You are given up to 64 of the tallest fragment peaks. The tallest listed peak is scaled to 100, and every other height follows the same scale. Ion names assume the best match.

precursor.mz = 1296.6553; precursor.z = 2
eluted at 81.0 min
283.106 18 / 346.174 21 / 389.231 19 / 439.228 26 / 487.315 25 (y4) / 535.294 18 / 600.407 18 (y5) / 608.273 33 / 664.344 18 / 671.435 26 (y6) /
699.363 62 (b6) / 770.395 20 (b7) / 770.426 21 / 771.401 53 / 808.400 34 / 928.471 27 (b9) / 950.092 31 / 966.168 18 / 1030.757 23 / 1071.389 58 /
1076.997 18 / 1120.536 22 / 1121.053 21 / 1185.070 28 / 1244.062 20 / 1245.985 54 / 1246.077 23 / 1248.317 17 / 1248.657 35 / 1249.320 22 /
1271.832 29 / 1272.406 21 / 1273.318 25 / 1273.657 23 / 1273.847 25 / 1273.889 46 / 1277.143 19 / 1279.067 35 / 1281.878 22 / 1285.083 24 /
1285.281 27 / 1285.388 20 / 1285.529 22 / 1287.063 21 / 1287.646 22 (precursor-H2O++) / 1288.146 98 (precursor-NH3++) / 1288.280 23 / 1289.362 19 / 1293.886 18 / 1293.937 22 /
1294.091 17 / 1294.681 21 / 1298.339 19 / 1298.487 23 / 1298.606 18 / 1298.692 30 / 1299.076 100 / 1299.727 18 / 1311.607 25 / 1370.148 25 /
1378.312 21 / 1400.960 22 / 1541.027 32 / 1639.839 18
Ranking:
  IIQNTEAGTEDYEDLTQALNLIK [90%]
Modifications: none
Monoisotopic mass: 2591.2966 Da
Error: -0.2 ppm
Matched intensity: 17%
Backbone bonds with an ion: 6 of 22
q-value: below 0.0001
Protein match: Rho guanine nucleotide exchange factor 18 (ARHGEF18, Q6ZSZ5)
Location: 613-635
Taxon: Homo sapiens

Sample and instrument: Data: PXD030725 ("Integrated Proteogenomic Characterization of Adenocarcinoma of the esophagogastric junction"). Organism of origin: Homo sapiens. Recorded for this sample: material: esophagogastric junction tissue. Proteolysis: trypsin. The experiment used autoflex as its mass spectrometer.